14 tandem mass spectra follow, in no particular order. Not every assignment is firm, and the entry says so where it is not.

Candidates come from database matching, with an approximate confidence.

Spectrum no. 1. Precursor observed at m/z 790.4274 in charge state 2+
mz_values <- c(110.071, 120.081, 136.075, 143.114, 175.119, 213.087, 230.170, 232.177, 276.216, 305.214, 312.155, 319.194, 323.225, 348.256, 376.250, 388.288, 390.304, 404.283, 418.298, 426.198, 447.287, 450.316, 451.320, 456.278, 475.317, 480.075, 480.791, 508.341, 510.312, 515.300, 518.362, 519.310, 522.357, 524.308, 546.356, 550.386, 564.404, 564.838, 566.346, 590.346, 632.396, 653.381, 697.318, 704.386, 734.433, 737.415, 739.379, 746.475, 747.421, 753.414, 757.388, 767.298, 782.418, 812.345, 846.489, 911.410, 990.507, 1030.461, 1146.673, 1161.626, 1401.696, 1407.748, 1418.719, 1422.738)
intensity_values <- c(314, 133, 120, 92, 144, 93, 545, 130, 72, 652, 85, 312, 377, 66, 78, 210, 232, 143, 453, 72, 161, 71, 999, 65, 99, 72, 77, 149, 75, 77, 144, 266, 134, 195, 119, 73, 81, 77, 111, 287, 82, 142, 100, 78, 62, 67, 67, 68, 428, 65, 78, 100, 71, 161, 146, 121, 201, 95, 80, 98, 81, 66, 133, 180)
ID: [+304.2071]-LGDFGC[+45.9877]SVK[+304.2071], very likely, 90%
Identified fragments: y1 +K[+304.2071] (451.320), y2 +V (550.386), y6 (990.507), b1 +[+304.2071]-L (418.298), b2 +G (475.317), b3 +D (590.346), b4 +F (737.415), b7 +GC[+45.9877]S (1030.461), a1 (390.304), immonium F (120.081), whole tag (305.214)

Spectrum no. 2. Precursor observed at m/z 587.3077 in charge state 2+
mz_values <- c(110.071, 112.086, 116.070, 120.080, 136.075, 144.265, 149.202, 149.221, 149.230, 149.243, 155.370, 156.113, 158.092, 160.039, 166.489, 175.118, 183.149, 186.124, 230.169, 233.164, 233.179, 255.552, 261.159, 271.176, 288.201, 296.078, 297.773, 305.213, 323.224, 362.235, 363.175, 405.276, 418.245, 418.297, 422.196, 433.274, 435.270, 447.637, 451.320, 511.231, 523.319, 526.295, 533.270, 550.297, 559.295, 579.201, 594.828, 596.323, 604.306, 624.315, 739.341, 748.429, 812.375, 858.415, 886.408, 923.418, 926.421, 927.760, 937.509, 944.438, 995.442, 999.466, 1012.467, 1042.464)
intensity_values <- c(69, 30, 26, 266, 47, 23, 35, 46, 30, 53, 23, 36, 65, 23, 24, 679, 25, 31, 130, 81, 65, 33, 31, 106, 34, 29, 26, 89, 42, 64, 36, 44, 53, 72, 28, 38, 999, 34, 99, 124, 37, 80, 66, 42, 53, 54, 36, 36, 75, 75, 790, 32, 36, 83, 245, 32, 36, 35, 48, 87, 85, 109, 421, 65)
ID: [+304.2071]-GC[+45.9877]LDFLR, very likely, 90%
Identified fragments: y1 +R (175.118), y2 +L (288.201), y3 +F (435.270), y4 +D (550.297), y6 +C[+45.9877]L (812.375), b1 +[+304.2071]-G (362.235), b2 +C[+45.9877] (511.231), b3 +L (624.315), b4 +D (739.341), b5 +F (886.408), y1-NH3 (158.092), y2-NH3 (271.176), y3-NH3 (418.245), y4-NH3 (533.270), a3 (596.323), a5 (858.415), FL-CO internal (233.164), FL internal (261.159), immonium R-NH3 (112.086), immonium F (120.080), whole tag (305.213)

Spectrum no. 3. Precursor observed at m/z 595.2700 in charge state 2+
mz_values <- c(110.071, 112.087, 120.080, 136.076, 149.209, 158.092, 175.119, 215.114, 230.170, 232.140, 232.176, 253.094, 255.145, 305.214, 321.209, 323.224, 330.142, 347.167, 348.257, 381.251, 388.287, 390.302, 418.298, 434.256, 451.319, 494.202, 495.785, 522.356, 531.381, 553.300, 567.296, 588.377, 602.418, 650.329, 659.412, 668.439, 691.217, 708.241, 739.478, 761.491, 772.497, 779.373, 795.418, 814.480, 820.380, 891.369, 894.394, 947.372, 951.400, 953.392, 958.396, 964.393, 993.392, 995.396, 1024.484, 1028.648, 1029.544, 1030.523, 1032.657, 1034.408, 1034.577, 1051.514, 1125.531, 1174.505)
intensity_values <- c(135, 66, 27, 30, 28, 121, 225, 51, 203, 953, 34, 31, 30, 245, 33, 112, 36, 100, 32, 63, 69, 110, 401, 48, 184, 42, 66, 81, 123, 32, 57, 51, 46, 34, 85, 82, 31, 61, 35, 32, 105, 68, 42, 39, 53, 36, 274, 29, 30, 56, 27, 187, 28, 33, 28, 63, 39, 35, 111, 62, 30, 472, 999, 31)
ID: [+304.2071]-IC[+45.9877]M[+15.9949]EDGR, very likely, 90%
Identified fragments: y1 +R (175.119), y2 +G (232.140), y3 +D (347.167), b1 +[+304.2071]-I (418.298), b2 +C[+45.9877] (567.296), b5 +M[+15.9949]ED (958.396), y1-NH3 (158.092), y2-NH3 (215.114), y3-NH3 (330.142), y6-CH4SO (708.241), b3-CH4SO (650.329), b4-CH4SO (779.373), b5-CH4SO (894.394), a1 (390.302), immonium R-NH3 (112.087), whole tag (305.214)

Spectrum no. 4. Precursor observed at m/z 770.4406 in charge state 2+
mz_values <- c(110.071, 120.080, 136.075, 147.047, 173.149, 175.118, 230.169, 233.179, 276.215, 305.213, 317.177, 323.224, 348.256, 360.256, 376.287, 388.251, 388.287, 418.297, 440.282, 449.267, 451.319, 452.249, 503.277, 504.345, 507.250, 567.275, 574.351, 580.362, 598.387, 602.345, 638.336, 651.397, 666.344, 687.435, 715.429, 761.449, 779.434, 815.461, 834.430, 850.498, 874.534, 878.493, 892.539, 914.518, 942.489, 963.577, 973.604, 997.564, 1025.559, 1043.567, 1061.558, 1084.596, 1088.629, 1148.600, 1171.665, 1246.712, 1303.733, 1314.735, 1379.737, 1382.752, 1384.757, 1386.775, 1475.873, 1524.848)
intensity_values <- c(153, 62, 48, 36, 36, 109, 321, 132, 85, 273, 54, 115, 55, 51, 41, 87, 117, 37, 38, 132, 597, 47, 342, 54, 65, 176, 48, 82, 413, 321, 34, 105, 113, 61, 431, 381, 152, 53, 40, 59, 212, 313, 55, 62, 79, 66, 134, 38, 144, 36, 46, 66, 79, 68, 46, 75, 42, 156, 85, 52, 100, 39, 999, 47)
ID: (tmtpro)-M(ox)DVLYFK(tmtpro), near certain, 99%
PTMs: a TMTpro tag on the N-terminus, oxidation on M1 and a TMTpro tag on K7 | Elemental formula: C60[13C]14H116N10[15N]4O18S | Precursor mass error: +0.2 ppm | Matched intensity: 50% | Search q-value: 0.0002
Identified fragments: y1 +K(tmtpro) (451.319), y2 +F (598.387), y3 +Y (761.449), y4 +L (874.534), y5 +V (973.604), y6 +D (1088.629), b1 +(tmtpro)-M(ox) (452.249), b2 +D (567.275), b3 +V (666.344), b4 +L (779.434), b5 +Y (942.489), b2-CH4SO (503.277), b3-CH4SO (602.345), b4-CH4SO (715.429), b5-CH4SO (878.493), b6-CH4SO (1025.559), immonium F (120.080), immonium Y (136.075), whole tag (305.213)

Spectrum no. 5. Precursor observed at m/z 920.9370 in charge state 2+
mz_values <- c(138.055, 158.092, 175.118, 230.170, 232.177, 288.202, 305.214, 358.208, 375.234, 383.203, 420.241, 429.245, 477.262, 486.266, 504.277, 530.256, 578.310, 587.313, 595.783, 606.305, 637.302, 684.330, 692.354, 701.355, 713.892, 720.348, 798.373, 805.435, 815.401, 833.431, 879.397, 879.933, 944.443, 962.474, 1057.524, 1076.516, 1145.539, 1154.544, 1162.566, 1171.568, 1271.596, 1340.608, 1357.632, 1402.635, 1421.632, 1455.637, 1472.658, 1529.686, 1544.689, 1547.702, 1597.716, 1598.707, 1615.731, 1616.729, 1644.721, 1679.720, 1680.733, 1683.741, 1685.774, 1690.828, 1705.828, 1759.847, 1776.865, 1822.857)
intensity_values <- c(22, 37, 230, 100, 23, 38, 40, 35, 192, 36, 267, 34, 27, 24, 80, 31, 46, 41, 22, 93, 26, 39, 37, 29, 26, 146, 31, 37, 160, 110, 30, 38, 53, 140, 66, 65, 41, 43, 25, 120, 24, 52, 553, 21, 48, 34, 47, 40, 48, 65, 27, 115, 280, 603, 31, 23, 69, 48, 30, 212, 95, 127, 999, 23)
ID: (tmtpro)-DGENLENNM(ox)ESLR, near certain, 99%
PTMs: a TMTpro tag on the N-terminus and oxidation on M9 | Elemental formula: C67[13C]7H122N20[15N]2O30S | Precursor mass error: +0.1 ppm | Matched intensity: 44% | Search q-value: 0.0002
Identified fragments: y1 +R (175.118), y2 +L (288.202), y3 +S (375.234), y4 +E (504.277), y7 +NNM(ox) (879.397), y12 (1421.632), b1 +(tmtpro)-D (420.241), b2 +G (477.262), b3 +E (606.305), b4 +N (720.348), b5 +L (833.431), b6 +E (962.474), b7 +N (1076.516), y1-NH3 (158.092), y3-NH3 (358.208), y4-H2O (486.266), y5-CH4SO (587.313), y6-CH4SO (701.355), y7-CH4SO (815.401), y8-CH4SO (944.443), y9-CH4SO (1057.524), y10-CH4SO (1171.568), y12-CH4SO (1357.632), b10-CH4SO (1402.635), a3 (578.310), a4 (692.354), a5 (805.435), whole tag (305.214)

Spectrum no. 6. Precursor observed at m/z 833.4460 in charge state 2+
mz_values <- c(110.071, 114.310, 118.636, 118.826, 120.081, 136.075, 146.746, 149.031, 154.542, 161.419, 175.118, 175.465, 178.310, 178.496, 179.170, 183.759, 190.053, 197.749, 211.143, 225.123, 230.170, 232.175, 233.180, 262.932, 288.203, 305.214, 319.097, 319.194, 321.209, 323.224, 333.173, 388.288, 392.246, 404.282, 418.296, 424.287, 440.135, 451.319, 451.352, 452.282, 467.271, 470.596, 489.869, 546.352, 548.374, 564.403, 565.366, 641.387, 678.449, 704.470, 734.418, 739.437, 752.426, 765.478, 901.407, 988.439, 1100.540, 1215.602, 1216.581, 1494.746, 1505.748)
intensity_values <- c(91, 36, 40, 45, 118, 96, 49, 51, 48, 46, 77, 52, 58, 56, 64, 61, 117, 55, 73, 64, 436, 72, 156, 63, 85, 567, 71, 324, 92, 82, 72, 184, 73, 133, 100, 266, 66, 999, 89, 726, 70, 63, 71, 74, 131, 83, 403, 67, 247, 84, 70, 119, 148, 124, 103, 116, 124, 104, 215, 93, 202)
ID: [+304.2071]-FILSC[+45.9877]ADDK[+304.2071], very likely, 90%
Identified fragments: y1 +K[+304.2071] (451.319), y5 (901.407), y6 +S (988.439), b1 +[+304.2071]-F (452.282), b2 +I (565.366), b3 +L (678.449), b4 +S (765.478), b7 +C[+45.9877]AD (1100.540), a1 (424.287), immonium F (120.081), whole tag (305.214)

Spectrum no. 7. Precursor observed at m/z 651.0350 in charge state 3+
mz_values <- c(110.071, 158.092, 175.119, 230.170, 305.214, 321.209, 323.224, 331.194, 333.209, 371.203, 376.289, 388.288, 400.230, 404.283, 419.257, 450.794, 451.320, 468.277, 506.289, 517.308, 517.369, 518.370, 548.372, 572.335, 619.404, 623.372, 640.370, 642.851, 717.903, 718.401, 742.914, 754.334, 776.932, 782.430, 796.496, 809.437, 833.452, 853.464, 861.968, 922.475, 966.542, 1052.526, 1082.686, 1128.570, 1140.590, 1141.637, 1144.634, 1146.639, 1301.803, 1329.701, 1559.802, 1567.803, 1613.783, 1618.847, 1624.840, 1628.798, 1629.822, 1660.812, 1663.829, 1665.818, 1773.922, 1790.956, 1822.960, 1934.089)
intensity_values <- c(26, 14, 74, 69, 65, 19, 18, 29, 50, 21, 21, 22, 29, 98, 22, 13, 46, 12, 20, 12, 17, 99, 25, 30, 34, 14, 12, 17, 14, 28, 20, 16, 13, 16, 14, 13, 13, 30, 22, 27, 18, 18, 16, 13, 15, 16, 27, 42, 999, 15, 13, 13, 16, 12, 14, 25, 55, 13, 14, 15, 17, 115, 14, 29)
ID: (tmtpro)-YK(tmtpro)ENYQTQLR, very likely, 90%
PTMs: a TMTpro tag on the N-terminus and a TMTpro tag on K2 | Elemental formula: C75[13C]14H141N19[15N]4O25 | Precursor mass error: +0.6 ppm | Matched intensity: 10% | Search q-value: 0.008
Identified fragments: y1 +R (175.119), y4 +TQL (517.308), y7 +NYQ (922.475), b1 +(tmtpro)-Y (468.277), b2++ +K(tmtpro) (450.794), b4++ +EN (572.335), b6++ +YQ (717.903), y1-NH3 (158.092), whole tag (305.214)

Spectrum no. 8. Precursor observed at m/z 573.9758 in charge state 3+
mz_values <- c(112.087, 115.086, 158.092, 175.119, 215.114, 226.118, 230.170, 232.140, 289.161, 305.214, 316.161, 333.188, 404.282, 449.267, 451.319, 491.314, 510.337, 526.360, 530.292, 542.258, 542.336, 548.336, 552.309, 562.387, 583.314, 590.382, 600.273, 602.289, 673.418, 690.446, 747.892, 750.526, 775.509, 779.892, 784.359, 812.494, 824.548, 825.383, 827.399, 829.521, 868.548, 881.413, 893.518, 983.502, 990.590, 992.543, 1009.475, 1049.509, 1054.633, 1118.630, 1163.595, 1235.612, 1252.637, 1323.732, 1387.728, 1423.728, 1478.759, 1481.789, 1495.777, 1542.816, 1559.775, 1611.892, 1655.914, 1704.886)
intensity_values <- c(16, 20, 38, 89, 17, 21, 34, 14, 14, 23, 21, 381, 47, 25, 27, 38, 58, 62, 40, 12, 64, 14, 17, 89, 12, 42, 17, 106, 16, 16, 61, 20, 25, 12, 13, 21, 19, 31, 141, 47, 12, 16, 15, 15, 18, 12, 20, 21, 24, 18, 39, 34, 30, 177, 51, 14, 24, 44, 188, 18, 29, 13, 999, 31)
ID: (tmtpro)-VSVM(ox)RPQPGDTGR, near certain, 99%
PTMs: a TMTpro tag on the N-terminus and oxidation on M4 | Elemental formula: C65[13C]7H123N21[15N]2O23S | Precursor mass error: -0.2 ppm | Matched intensity: 40% | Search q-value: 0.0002
Identified fragments: y1 +R (175.119), y2 +G (232.140), y3 +T (333.188), y6 +PGD (602.289), y8 +PQ (827.399), y9 +R (983.502), b1 +(tmtpro)-V (404.282), b2 +S (491.314), b3 +V (590.382), b5 +M(ox)R (893.518), b7 +PQ (1118.630), b10 +PGD (1387.728), y1-NH3 (158.092), y2-NH3 (215.114), y3-NH3 (316.161), y12-CH4SO (1252.637), b4-CH4SO (673.418), b5-CH4SO (829.521), b7-CH4SO (1054.633), b10-CH4SO (1323.732), a3 (562.387), immonium R-NH3 (112.087), whole tag (305.214)

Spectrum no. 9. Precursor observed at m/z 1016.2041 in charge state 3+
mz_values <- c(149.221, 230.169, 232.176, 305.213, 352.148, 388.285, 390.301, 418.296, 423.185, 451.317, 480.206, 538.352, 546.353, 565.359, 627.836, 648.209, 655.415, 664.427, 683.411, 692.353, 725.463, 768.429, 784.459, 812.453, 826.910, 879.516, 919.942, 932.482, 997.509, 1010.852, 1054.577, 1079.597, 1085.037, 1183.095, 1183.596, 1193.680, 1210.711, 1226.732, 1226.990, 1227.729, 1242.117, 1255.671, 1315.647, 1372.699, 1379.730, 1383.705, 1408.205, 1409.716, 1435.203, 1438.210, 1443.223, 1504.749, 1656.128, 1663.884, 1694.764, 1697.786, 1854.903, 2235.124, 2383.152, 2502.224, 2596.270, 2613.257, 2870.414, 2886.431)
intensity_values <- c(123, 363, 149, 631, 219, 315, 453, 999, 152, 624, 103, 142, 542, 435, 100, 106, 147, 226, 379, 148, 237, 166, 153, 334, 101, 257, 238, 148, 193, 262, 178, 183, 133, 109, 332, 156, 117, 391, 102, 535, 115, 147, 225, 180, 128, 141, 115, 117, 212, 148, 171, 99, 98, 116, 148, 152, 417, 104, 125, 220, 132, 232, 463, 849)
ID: (tmtpro)-IQHELEEAEERADIAESQVNK(tmtpro), toss-up, 50%; (tmtpro)-LQHELEEAEERADIAESQVNK(tmtpro), toss-up, 50%
Identified fragments for the first candidate: y1 +K(tmtpro) (451.317), y2 +N (565.359), y3 +V (664.427), y5 +SQ (879.516), y7 +AE (1079.597), y12 (1663.884), y14++ +AE (932.482), y17 +LEE (2235.124), b1 +(tmtpro)-I (418.296), b2 +Q (546.353), b3 +H (683.411), b4 +E (812.453), b6 +LE (1054.577), b8++ +EA (627.836), b9 +E (1383.705), b9++ (692.353), b13 (1854.903), b18 (2383.152), b20 +VN (2596.270), y19-H2O++ (1242.117), a1 (390.301), a3 (655.415), a4 (784.459), whole tag (305.213)

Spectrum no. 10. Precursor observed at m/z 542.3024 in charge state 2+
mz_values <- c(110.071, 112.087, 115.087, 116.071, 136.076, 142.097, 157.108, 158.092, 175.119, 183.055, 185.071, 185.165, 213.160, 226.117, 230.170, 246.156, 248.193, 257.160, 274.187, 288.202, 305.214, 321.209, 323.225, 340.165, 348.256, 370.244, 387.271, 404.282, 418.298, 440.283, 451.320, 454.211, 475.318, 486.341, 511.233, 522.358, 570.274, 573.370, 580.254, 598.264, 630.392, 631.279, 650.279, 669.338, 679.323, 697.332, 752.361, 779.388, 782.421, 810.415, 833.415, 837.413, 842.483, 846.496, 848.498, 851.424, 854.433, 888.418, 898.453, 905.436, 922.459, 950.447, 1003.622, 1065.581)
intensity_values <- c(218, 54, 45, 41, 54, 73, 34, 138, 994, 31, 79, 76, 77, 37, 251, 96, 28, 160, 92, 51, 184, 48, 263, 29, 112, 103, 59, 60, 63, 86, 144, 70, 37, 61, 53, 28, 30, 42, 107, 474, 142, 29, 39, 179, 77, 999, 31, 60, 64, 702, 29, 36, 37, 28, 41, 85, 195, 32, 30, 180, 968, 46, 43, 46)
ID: [+304.2071]-C[+45.9877]GSVLVR, very likely, 90%
Identified fragments: y1 +R (175.119), y2 +V (274.187), y3 +L (387.271), y4 +V (486.341), y5 +S (573.370), y6 +G (630.392), b1 +[+304.2071]-C[+45.9877] (454.211), b2 +G (511.233), b3 +S (598.264), b4 +V (697.332), b5 +L (810.415), y1-H2O (157.108), y1-NH3 (158.092), y2-NH3 (257.160), y3-NH3 (370.244), b3-H2O (580.254), b4-H2O (679.323), a3 (570.274), a4 (669.338), a5 (782.421), VL-CO internal (185.165), VL internal (213.160), immonium R-NH3 (112.087), whole tag (305.214)

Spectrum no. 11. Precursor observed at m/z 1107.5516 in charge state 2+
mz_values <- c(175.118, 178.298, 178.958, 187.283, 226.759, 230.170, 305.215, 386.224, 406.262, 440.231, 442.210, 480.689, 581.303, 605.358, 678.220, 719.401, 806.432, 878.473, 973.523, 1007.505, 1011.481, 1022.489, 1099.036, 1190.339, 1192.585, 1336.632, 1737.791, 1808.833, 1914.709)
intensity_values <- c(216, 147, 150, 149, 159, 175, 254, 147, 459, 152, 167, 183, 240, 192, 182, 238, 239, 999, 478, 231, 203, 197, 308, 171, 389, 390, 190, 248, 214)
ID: (tmtpro)-TAQNSSEGQEPISTTGFR, near certain, 99%
PTMs: a TMTpro tag on the N-terminus | Elemental formula: C86[13C]7H149N25[15N]2O35 | Precursor mass error: +0.1 ppm | Matched intensity: 64% | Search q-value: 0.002
Identified fragments: y1 +R (175.118), y5 (581.303), y8 +PIS (878.473), y9 +E (1007.505), y11 +GQ (1192.585), y16 (1737.791), y17 +A (1808.833), b1 +(tmtpro)-T (406.262), b3 +AQ (605.358), b4 +N (719.401), b5 +S (806.432), b7 +SE (1022.489), b10 +GQE (1336.632), parent-NH3++ (1099.036), whole tag (305.215)

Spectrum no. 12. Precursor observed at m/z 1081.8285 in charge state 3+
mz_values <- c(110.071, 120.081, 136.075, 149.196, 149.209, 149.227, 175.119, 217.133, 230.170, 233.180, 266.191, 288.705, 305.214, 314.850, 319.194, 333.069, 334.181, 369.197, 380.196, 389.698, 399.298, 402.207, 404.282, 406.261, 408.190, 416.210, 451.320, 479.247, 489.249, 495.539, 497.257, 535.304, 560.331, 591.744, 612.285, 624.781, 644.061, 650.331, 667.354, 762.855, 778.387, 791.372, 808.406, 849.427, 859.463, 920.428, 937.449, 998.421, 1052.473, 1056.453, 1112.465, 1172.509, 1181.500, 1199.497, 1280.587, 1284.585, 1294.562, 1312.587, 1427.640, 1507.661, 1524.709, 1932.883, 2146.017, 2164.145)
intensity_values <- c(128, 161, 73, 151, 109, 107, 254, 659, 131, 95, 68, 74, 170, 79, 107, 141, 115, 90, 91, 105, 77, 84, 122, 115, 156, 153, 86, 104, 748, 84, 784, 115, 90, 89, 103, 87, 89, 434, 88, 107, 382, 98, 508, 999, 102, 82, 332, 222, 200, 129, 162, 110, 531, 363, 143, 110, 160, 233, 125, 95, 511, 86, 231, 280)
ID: [+304.2071]-TEDQAC[+45.9877]GGSLPFYPFVEDEPVDQGHR, very likely, 90%
Identified fragments: y1 +R (175.119), y3 +GH (369.197), y4 +Q (497.257), y5 +D (612.285), y7 +PV (808.406), y8 +E (937.449), y9 +D (1052.473), y11 +VE (1280.587), y12 +F (1427.640), y13 +P (1524.709), y13++ (762.855), b1 +[+304.2071]-T (406.261), b2 +E (535.304), b3 +D (650.331), b4 +Q (778.387), b5 +A (849.427), b6 +C[+45.9877] (998.421), b8 +GG (1112.465), b9 +S (1199.497), b10 +L (1312.587), y4-H2O (479.247), y7-NH3 (791.372), y8-NH3 (920.428), b10-H2O (1294.562), a10 (1284.585), PFY internal (408.190), immonium H (110.071), immonium F (120.081), immonium Y (136.075), whole tag (305.214)

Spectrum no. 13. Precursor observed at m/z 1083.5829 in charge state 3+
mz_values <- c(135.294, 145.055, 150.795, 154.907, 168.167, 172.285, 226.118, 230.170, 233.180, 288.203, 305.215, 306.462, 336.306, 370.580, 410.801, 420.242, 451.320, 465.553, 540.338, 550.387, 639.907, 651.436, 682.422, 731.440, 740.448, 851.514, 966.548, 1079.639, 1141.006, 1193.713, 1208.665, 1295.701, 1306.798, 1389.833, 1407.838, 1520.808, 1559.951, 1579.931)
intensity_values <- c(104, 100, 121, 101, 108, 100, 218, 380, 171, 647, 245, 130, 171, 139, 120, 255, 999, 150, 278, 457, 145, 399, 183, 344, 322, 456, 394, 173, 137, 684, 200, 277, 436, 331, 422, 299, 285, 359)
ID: [+304.2071]-DK[+304.2071]GGINLTATC[+45.9877]PQSELDAETVK[+304.2071], very likely, 90%
Identified fragments: y1 +K[+304.2071] (451.320), y2 +V (550.387), y3 +T (651.436), y5 +AE (851.514), y6 +D (966.548), y7 +L (1079.639), y8 +E (1208.665), y9 +S (1295.701), y11 +PQ (1520.808), b1 +[+304.2071]-D (420.242), b5++ (540.338), b6 +N (1193.713), b7 +L (1306.798), b8 +T (1407.838), b10 +AT (1579.931), b8-H2O (1389.833), b9-NH3++ (731.440), PQ internal (226.118), whole tag (305.215)

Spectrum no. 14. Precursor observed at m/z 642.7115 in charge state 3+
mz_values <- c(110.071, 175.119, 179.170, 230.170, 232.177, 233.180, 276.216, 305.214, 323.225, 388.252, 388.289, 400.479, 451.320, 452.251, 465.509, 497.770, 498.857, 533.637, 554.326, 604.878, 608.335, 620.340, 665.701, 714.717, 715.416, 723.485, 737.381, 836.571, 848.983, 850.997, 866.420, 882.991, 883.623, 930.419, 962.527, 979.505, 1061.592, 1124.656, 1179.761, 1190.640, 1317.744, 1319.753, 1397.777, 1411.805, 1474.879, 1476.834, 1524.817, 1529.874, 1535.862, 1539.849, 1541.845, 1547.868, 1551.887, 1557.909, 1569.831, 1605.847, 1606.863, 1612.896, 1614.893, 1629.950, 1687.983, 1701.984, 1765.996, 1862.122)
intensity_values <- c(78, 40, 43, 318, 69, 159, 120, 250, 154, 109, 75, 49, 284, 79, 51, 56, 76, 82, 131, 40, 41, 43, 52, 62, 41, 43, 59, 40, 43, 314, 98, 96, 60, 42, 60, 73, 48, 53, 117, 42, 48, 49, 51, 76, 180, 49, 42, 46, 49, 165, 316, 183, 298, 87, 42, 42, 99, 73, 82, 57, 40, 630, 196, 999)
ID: (tmtpro)-M(ox)GYEELK(tmtpro)K(tmtpro), very likely, 90%
PTMs: a TMTpro tag on the N-terminus, oxidation on M1, a TMTpro tag on K7 and a TMTpro tag on K8 | Elemental formula: C68[13C]21H147N13[15N]6O24S | Precursor mass error: +0.7 ppm | Matched intensity: 17% | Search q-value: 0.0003
Identified fragments: y1 +K(tmtpro) (451.320), y2 +K(tmtpro) (883.623), y3++ +L (498.857), y7 (1474.879), b1 +(tmtpro)-M(ox) (452.251), b5 (930.419), b3-CH4SO (608.335), b4-CH4SO (737.381), b5-CH4SO (866.420), b6-CH4SO (979.505), b7-CH4SO (1411.805), whole tag (305.214)

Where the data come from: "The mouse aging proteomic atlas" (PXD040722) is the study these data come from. Taxonomy: Mus musculus. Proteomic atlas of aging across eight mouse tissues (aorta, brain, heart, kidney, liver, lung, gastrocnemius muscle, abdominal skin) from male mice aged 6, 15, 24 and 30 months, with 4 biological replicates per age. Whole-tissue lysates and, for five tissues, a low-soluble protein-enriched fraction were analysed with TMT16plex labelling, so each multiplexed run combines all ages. enzyme=trypsin. MS instrument: Orbitrap Fusion Lumos.